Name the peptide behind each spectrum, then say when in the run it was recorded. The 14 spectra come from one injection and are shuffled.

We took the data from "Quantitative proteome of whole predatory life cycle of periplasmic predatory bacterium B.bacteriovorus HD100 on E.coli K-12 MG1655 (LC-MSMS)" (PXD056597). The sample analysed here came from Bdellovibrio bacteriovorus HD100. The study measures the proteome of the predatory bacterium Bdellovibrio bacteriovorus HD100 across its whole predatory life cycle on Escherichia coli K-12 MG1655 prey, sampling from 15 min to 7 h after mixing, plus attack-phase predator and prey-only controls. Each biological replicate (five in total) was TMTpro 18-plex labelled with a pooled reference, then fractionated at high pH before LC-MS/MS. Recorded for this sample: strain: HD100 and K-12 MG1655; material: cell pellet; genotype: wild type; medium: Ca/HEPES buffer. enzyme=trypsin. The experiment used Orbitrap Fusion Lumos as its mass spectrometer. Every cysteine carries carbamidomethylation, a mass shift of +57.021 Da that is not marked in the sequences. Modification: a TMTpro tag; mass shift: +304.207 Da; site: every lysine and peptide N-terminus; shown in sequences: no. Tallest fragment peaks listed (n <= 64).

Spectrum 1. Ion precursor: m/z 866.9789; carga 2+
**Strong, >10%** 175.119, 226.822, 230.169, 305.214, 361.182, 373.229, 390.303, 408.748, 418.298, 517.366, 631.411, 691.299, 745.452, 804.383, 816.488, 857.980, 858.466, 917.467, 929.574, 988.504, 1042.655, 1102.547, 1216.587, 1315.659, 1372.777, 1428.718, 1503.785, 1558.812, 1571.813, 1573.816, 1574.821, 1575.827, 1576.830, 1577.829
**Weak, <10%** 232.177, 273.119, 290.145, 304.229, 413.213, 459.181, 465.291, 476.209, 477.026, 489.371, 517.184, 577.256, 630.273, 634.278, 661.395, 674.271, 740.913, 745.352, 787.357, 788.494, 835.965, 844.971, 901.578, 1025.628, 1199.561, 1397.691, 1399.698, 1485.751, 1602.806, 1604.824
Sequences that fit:
#1 LVNNAILGGTDADR (prob. 0.99)
Peaks accounted for:
ion	m/z
y(1)	175.119
y(2)-NH3	273.119
y(2)	290.145
whole tag	305.214
y(3)	361.182
a(1)	390.303
NNAI internal	413.213
b(1)	418.298
y(4)-NH3	459.181
y(4)	476.209
a(2)	489.371
b(2)	517.366
y(5)	577.256
b(3)	631.411
y(6)	634.278
y(7)-NH3	674.271
y(7)	691.299
b(4)	745.452
y(8)-NH3	787.357
a(5)	788.494
y(8)	804.383
b(5)	816.488
parent-H2O²⁺	857.980
parent-NH3²⁺	858.466
a(6)	901.578
y(9)	917.467
b(6)	929.574
y(10)	988.504
b(7)-NH3	1025.628
b(7)	1042.655
y(11)	1102.547
y(12)-NH3	1199.561
y(12)	1216.587
y(13)	1315.659
b(11)	1372.777
RT (min): 66.7

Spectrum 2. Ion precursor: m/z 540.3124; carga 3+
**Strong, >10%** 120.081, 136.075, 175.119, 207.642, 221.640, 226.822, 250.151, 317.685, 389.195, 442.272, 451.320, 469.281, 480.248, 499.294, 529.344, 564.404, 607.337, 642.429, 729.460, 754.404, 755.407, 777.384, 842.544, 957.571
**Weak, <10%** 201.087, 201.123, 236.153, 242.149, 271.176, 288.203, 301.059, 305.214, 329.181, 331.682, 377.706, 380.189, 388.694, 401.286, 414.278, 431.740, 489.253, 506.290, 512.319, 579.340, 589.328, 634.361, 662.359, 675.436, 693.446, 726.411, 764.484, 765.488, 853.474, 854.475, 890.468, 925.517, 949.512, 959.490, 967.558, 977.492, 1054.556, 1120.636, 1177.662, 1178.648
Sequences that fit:
#1 HGYDISIQILR (prob. 0.99)
Peaks accounted for:
ion	m/z
Y immonium	136.075
y(1)	175.119
IS internal	201.123
b(1)²⁺	221.640
IQ internal	242.149
b(2)²⁺	250.151
y(2)-NH3	271.176
y(2)	288.203
whole tag	305.214
SIQ internal	329.181
b(3)²⁺	331.682
b(4)-H2O²⁺	380.189
b(4)²⁺	389.195
y(3)	401.286
a(1)	414.278
b(1)	442.272
b(6)-H2O²⁺	480.248
b(6)²⁺	489.253
b(2)	499.294
y(4)-NH3	512.319
y(4)	529.344
y(10)²⁺	589.328
a(3)	634.361
y(5)	642.429
b(3)	662.359
y(6)	729.460
b(4)	777.384
y(7)	842.544
b(5)	890.468
y(8)	957.571
b(6)-H2O	959.490
b(6)	977.492
y(9)	1120.636
y(10)	1177.662
Probable second peptide in the scan: SNTFVAELK/3 at m/z 539.65, with y(1) 451.320, b(2) 506.290, y(2) 564.404, b(3) 607.337, y(3) 693.446, b(4) 754.404, y(4) 764.484, b(5) 853.474
RT (min): 69.5

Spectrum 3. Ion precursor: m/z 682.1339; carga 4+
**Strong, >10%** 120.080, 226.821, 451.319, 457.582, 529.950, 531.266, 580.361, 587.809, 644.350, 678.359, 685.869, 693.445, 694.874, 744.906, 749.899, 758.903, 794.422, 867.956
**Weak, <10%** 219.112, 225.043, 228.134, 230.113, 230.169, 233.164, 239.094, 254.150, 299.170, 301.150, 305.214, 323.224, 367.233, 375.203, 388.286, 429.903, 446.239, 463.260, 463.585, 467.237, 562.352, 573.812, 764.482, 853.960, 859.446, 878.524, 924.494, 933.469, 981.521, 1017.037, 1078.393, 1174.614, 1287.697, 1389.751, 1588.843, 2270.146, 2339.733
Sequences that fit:
#1 DRNQDQLITQAFLNAIEK (prob. 0.99)
Peaks accounted for:
ion	m/z
F immonium	120.080
AF internal	219.112
LN internal	228.134
TQ internal	230.113
LNA internal	299.170
TQA internal	301.150
whole tag	305.214
FLN internal	375.203
AFLN internal	446.239
y(1)	451.319
b(5)²⁺	467.237
b(6)²⁺	531.266
y(2)-H2O	562.352
y(2)	580.361
b(7)²⁺	587.809
b(8)²⁺	644.350
b(9)-H2O²⁺	685.869
y(3)	693.445
b(9)²⁺	694.874
b(10)-H2O²⁺	749.899
b(10)²⁺	758.903
y(4)	764.482
b(11)²⁺	794.422
b(12)-NH3²⁺	859.446
b(12)²⁺	867.956
y(5)	878.524
b(13)²⁺	924.494
b(5)	933.469
b(14)²⁺	981.521
b(15)²⁺	1017.037
b(7)	1174.614
b(8)	1287.697
RT (min): 87.6

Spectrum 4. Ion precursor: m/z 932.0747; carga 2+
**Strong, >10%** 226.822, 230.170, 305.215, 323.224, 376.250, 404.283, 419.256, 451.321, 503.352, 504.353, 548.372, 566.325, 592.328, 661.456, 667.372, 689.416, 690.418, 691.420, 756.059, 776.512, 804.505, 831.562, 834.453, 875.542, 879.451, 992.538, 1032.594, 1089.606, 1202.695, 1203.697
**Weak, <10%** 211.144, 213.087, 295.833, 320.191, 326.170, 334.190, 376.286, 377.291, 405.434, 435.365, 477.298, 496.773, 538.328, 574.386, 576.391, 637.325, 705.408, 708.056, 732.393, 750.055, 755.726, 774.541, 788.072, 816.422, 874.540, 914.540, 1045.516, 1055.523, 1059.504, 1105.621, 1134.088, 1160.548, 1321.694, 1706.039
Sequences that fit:
#1 ATDLEVVGIPLK (prob. 0.99)
Peaks accounted for:
ion	m/z
whole tag	305.215
b(1)	376.250
y(1)	451.321
b(2)	477.298
b(3)	592.328
y(3)	661.456
b(4)	705.408
y(4)	774.541
y(5)	831.562
b(5)	834.453
b(7)	1032.594
b(8)	1089.606
b(9)	1202.695
b(9) M+1	1203.697
RT (min): 84.2

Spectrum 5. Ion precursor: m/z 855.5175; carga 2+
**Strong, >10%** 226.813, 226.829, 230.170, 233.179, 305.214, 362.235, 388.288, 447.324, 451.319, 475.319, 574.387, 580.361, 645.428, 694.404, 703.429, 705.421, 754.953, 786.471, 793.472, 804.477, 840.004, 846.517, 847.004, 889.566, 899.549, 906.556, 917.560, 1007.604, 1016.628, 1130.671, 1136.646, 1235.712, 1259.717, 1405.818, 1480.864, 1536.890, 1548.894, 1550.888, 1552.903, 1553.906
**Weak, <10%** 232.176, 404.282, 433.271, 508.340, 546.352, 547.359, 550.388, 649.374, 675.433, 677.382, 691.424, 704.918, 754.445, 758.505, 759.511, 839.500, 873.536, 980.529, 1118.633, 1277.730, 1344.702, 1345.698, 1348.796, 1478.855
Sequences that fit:
#1 GIVETLVNEK (prob. 0.99)
Peaks accounted for:
ion	m/z
whole tag	305.214
b(1)	362.235
a(2)	447.324
y(1)	451.319
b(2)	475.319
b(3)	574.387
y(2)	580.361
a(4)	675.433
y(3)-NH3	677.382
y(3)	694.404
b(4)	703.429
b(5)-H2O	786.471
y(4)	793.472
b(5)	804.477
parent-H2O²⁺	846.517
parent-NH3²⁺	847.004
a(6)	889.566
b(6)-H2O	899.549
y(5)	906.556
b(6)	917.560
y(6)	1007.604
b(7)	1016.628
y(7)-H2O	1118.633
b(8)	1130.671
y(7)	1136.646
y(8)	1235.712
b(9)	1259.717
y(9)	1348.796
RT (min): 76.9

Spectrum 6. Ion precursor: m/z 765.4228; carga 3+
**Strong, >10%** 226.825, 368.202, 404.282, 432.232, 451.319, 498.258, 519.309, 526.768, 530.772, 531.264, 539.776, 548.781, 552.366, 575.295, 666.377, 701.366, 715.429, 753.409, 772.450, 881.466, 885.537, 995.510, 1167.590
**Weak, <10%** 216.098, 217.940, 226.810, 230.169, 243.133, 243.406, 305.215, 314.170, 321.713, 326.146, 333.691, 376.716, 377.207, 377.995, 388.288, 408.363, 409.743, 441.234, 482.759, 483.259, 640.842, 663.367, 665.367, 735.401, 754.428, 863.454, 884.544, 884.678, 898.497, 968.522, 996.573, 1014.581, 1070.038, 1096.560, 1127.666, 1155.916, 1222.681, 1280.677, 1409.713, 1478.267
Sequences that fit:
#1 VDFSQNTALEIGYTK (prob. 0.99)
Peaks accounted for:
ion	m/z
SQ internal	216.098
LE internal	243.133
whole tag	305.215
ALE internal	314.170
b(1)	404.282
y(1)	451.319
b(2)	519.309
y(2)	552.366
b(3)	666.377
y(3)	715.429
b(4)-H2O	735.401
b(4)	753.409
y(4)	772.450
b(5)-H2O	863.454
b(5)	881.466
y(5)	885.537
b(6)	995.510
y(6)-H2O	996.573
y(6)	1014.581
b(7)	1096.560
y(7)	1127.666
b(8)	1167.590
b(9)	1280.677
b(10)	1409.713
RT (min): 77.0

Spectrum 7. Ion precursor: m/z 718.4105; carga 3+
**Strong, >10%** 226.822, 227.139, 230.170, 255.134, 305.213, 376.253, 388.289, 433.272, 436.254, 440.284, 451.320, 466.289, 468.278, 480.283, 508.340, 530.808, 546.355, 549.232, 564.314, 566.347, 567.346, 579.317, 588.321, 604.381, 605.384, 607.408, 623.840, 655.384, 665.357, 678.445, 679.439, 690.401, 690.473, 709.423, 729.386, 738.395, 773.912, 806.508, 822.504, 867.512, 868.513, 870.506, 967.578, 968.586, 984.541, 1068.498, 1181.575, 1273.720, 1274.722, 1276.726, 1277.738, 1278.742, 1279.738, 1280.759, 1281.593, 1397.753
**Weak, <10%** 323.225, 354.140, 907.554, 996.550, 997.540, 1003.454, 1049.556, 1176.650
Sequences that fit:
#1 QIYLHTDATQAVGK (prob. 0.99)
Peaks accounted for:
ion	m/z
whole tag	305.213
HTD internal	354.140
b(1)	433.272
y(1)	451.320
b(5)²⁺	480.283
y(2)	508.340
b(6)²⁺	530.808
b(2)	546.355
b(7)-H2O²⁺	579.317
b(7)²⁺	588.321
y(3)	607.408
b(8)²⁺	623.840
b(9)-H2O²⁺	665.357
y(4)	678.445
b(3)	709.423
b(10)-H2O²⁺	729.386
b(10)²⁺	738.395
b(11)²⁺	773.912
y(5)	806.508
b(4)	822.504
y(6)	907.554
y(9)-H2O	1176.650
RT (min): 57.1

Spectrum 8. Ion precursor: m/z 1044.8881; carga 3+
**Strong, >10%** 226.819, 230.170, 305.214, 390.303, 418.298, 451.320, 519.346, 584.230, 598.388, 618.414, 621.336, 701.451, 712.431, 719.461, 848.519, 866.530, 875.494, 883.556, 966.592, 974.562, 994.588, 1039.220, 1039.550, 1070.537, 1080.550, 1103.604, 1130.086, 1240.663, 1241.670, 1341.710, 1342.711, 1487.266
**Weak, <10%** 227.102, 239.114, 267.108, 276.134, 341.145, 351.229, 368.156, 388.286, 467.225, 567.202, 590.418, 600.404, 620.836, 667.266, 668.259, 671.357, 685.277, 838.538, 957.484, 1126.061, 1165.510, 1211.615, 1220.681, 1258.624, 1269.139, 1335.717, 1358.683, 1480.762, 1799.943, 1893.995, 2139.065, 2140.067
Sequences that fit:
#1 LTVTFQPENGGETITHEVYNFK (prob. 0.99)
Peaks accounted for:
ion	m/z
PE internal	227.102
TH internal	239.114
HE internal	267.108
FQ internal	276.134
whole tag	305.214
PEN internal	341.145
THE internal	368.156
a(1)	390.303
b(1)	418.298
y(1)	451.320
THEV internal	467.225
b(2)	519.346
PENGGE internal	584.230
a(3)	590.418
y(2)	598.388
b(3)-H2O	600.404
b(3)	618.414
y(7)²⁺	620.836
y(7)²⁺ M+1	621.336
y(8)²⁺	671.357
b(4)-H2O	701.451
y(3)	712.431
b(4)	719.461
a(5)	838.538
b(5)-H2O	848.519
b(5)	866.530
y(4)	875.494
a(6)	966.592
y(5)	974.562
b(6)	994.588
parent-NH3³⁺	1039.220
parent-NH3³⁺ M+1	1039.550
y(6)	1103.604
b(8)	1220.681
y(7)	1240.663
y(7) M+1	1241.670
y(8)	1341.710
y(8) M+1	1342.711
y(16)	2139.065
y(16) M+1	2140.067
RT (min): 81.9

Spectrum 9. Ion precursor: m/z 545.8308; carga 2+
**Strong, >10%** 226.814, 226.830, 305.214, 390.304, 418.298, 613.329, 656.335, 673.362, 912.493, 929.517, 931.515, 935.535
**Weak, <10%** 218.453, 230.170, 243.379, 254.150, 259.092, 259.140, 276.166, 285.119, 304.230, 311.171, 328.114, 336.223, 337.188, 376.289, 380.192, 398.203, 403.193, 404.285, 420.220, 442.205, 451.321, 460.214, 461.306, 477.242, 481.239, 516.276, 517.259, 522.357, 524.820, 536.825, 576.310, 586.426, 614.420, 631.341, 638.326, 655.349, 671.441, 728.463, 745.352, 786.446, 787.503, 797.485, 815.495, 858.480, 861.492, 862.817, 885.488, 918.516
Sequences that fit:
#1 IPVGGSTR (prob. 0.99)
Peaks accounted for:
ion	m/z
PVG internal	254.150
y(2)-NH3	259.140
y(2)	276.166
whole tag	305.214
PVGG internal	311.171
y(7)²⁺	337.188
a(1)	390.304
PVGGS internal	398.203
y(4)-NH3	403.193
b(1)	418.298
y(4)	420.220
y(5)-NH3	460.214
y(5)	477.242
parent-H2O²⁺	536.825
y(6)	576.310
a(3)	586.426
b(3)	614.420
y(7)-H2O	655.349
y(7)-NH3	656.335
b(4)	671.441
y(7)	673.362
b(5)	728.463
a(6)	787.503
b(6)-H2O	797.485
b(6)	815.495
RT (min): 44.8

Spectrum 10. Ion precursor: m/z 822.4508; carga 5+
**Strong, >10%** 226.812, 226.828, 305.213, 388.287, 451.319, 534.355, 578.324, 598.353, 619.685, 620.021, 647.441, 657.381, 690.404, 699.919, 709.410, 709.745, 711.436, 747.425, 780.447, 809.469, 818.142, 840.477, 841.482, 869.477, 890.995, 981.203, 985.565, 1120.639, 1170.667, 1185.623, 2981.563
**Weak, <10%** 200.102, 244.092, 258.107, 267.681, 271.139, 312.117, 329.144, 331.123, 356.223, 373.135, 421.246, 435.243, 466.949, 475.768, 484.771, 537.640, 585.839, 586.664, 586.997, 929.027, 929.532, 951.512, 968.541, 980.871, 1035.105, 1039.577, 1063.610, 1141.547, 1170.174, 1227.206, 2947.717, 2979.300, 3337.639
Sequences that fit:
#1 AENLHPKPDFVIVGNVISASNEEAQELM[Oxidation]K (prob. 0.99)
Peaks accounted for:
ion	m/z
AQ internal	200.102
EN internal	244.092
QE internal	258.107
VGN internal	271.139
whole tag	305.213
EAQ internal	329.144
SNE internal	331.123
y(3)²⁺	356.223
NEE internal	373.135
b(5)²⁺	435.243
y(1)	451.319
b(7)³⁺	466.949
y(5)-H2O²⁺	475.768
y(5)²⁺	484.771
y(2)-CH4SO	534.355
b(9)³⁺	537.640
b(10)³⁺	586.664
b(10)³⁺ M+1	586.997
y(2)	598.353
b(11)³⁺	619.685
b(11)³⁺ M+1	620.021
y(3)-CH4SO	647.441
b(12)³⁺	657.381
b(13)³⁺	690.404
b(7)²⁺	699.919
b(14)³⁺	709.410
b(14)³⁺ M+1	709.745
y(3)	711.436
b(15)³⁺	747.425
b(16)³⁺	780.447
b(17)³⁺	818.142
y(4)	840.477
a(5)	841.482
b(5)	869.477
b(11)²⁺	929.027
b(11)²⁺ M+1	929.532
y(5)-NH3	951.512
y(5)	968.541
b(22)³⁺	980.871
b(22)³⁺ M+1	981.203
b(12)²⁺	985.565
b(13)²⁺	1035.105
y(6)	1039.577
b(14)²⁺	1063.610
b(15)²⁺	1120.639
b(16)²⁺	1170.174
b(16)²⁺ M+1	1170.667
RT (min): 83.7

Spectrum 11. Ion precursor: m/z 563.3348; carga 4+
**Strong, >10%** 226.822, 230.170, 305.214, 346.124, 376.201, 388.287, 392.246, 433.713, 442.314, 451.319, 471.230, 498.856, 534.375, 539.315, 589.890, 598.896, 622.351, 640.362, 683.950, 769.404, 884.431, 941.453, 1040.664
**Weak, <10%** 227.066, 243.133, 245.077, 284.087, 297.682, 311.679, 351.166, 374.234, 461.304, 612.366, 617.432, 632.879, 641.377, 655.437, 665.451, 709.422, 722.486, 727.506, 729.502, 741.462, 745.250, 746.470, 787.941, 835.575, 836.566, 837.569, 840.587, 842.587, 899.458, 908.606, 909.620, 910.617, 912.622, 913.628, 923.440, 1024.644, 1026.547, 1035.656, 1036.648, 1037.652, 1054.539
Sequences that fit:
#1 SFTEDGLEALKK (prob. 0.99)
Peaks accounted for:
ion	m/z
ED-H2O internal	227.066
LE internal	243.133
ED internal	245.077
whole tag	305.214
TED internal	346.124
b(1)	392.246
y(2)²⁺	442.314
y(1)	451.319
y(3)²⁺	498.856
y(4)²⁺	534.375
b(2)	539.315
y(5)-H2O²⁺	589.890
y(5)²⁺	598.896
a(3)	612.366
ALK internal	617.432
b(3)-H2O	622.351
b(3)	640.362
y(6)²⁺	655.437
y(7)²⁺	683.950
y(8)²⁺	741.462
EALK internal	746.470
b(4)	769.404
b(5)	884.431
b(6)-H2O	923.440
b(6)	941.453
a(7)	1026.547
b(7)	1054.539
RT (min): 72.7

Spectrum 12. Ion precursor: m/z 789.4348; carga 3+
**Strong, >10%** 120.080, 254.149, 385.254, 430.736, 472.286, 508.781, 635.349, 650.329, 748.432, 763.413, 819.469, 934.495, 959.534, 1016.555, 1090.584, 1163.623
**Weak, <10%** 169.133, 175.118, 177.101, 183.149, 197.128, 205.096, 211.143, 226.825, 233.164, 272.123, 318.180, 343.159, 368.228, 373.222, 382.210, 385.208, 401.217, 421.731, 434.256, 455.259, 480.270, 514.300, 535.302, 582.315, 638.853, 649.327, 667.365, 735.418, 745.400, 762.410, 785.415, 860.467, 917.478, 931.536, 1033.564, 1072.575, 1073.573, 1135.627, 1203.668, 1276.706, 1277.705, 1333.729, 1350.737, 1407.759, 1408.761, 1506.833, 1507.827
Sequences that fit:
#1 ETDLPVGFIGVDALYSPIR (prob. 0.99)
Peaks accounted for:
ion	m/z
F immonium	120.080
PV-CO internal	169.133
y(1)	175.118
GF-CO internal	177.101
LP-CO internal	183.149
PV internal	197.128
GF internal	205.096
LP internal	211.143
PVG internal	254.149
GVD internal	272.123
y(5)²⁺	318.180
GVDA internal	343.159
y(3)-NH3	368.228
IGVD internal	385.208
y(3)	385.254
PVGF internal	401.217
b(1)	434.256
y(4)-NH3	455.259
y(4)	472.286
PVGFI internal	514.300
b(2)	535.302
y(5)	635.349
b(3)	650.329
y(12)-NH3²⁺	667.365
a(4)	735.418
b(4)-H2O	745.400
y(6)	748.432
b(4)	763.413
y(7)	819.469
b(5)	860.467
y(8)-NH3	917.478
a(6)	931.536
y(8)	934.495
b(6)	959.534
b(7)	1016.555
y(9)	1033.564
y(10)-H2O	1072.575
y(10)-H2O M+1	1073.573
y(10)	1090.584
a(8)	1135.627
b(8)	1163.623
y(11)	1203.668
b(9)	1276.706
b(9) M+1	1277.705
b(10)	1333.729
y(12)	1350.737
y(13)	1407.759
y(13) M+1	1408.761
y(14)	1506.833
y(14) M+1	1507.827
RT (min): 90.5

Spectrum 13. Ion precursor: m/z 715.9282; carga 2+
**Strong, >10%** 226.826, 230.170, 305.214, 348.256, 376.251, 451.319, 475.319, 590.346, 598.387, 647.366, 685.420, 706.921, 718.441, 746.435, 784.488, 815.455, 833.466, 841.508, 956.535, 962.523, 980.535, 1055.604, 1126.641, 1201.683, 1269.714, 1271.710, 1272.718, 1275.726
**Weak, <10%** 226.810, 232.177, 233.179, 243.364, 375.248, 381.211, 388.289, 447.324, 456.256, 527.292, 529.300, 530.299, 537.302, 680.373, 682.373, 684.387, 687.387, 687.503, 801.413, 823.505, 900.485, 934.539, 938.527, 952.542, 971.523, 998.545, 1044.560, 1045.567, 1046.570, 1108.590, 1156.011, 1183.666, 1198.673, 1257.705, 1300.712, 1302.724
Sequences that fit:
#1 AVDGVSFK (prob. 0.99)
Peaks accounted for:
ion	m/z
whole tag	305.214
a(1)	348.256
b(1)	376.251
a(2)	447.324
y(1)	451.319
b(2)	475.319
b(3)	590.346
y(2)	598.387
b(4)	647.366
y(3)	685.420
parent-H2O²⁺	706.921
a(5)	718.441
b(5)	746.435
y(4)	784.488
b(6)-H2O	815.455
y(5)-H2O	823.505
b(6)	833.466
y(5)	841.508
y(6)-H2O	938.527
a(7)	952.542
y(6)	956.535
b(7)-H2O	962.523
b(7)	980.535
y(7)	1055.604
RT (min): 62.1

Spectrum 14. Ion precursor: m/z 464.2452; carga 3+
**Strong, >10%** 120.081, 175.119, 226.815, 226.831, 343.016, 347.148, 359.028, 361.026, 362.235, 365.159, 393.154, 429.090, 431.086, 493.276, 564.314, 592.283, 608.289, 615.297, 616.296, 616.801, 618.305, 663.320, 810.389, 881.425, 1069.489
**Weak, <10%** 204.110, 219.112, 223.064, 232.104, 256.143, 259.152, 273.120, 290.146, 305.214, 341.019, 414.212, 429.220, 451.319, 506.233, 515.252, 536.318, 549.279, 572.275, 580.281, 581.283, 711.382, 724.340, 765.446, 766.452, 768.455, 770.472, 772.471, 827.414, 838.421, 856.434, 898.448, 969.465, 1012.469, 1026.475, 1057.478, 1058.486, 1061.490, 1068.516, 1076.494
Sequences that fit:
#1 GMAFAYRDR (prob. 0.99)
Peaks accounted for:
ion	m/z
F immonium	120.081
y(1)	175.119
y(2)-NH3	273.120
y(2)	290.146
whole tag	305.214
b(1)	362.235
y(6)²⁺	414.212
y(3)-NH3	429.220
b(2)	493.276
AYRD internal	506.233
y(8)²⁺	515.252
a(3)	536.318
b(3)	564.314
y(4)-NH3	592.283
y(5)-NH3	663.320
b(4)	711.382
y(6)-NH3	810.389
y(6)	827.414
y(7)-NH3	881.425
y(7)	898.448
y(8)-NH3	1012.469
RT (min): 48.0